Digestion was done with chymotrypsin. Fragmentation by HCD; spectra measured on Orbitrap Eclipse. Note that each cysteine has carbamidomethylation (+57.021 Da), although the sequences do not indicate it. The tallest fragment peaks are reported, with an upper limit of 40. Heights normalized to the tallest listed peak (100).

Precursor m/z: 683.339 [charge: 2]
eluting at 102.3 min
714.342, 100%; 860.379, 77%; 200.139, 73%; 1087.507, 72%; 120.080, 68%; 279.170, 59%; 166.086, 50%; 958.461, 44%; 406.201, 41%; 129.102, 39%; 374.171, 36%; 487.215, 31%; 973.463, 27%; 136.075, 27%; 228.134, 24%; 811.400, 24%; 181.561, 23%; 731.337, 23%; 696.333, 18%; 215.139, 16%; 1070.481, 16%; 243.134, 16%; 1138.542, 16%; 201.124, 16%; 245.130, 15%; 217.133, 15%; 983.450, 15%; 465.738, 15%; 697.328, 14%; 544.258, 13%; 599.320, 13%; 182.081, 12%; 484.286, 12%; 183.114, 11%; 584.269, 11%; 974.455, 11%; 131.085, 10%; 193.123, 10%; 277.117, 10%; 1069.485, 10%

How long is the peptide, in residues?
11 residues.

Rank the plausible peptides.
NIKQDDPFELF - 99%

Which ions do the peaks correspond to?
120.080 imm F
166.086 y1
200.139 a2
215.139 EL-CO internal
217.133 PF-CO internal
228.134 b2
243.134 EL internal
245.130 PF internal
277.117 FE internal
279.170 y2
374.171 PFE internal
406.201 b7 2+
484.286 b4
487.215 KQDD internal
544.258 b9 2+
599.320 b5
696.333 b6-H2O
714.342 b6
811.400 b7
958.461 b8
1069.485 b9-H2O
1070.481 b9-NH3
1087.507 b9
1138.542 y9

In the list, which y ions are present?
y1, y2 and y9.

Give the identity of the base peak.
m/z 714.342: b6, the first 6 residues (NIKQDD), charge 1+.